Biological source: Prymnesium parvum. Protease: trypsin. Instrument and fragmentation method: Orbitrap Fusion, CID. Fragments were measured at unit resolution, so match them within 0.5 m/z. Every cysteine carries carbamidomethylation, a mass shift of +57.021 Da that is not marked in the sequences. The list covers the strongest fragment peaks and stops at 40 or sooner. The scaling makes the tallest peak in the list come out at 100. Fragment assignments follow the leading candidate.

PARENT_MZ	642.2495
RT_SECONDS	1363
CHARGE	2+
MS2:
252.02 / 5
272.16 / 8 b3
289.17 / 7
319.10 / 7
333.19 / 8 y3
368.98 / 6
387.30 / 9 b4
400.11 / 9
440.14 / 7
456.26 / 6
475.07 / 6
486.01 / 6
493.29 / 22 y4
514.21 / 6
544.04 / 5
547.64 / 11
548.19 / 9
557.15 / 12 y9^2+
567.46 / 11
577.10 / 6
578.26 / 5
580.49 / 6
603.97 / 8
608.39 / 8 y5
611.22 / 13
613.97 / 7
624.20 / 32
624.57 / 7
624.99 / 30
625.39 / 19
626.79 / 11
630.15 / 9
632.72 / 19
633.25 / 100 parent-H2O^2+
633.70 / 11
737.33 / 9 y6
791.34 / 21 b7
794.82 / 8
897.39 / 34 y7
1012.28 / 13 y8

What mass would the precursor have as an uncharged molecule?
Using (m/z − 1.00728) × 2, the mass is 1282.484 Da.

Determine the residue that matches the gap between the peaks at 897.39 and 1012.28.
They sit 114.89 apart, and that matches aspartate (D) (residue mass 115.03).

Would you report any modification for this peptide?
No modifications to list.

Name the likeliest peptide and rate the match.
LGTDCEDCGTR
Conf.: 99%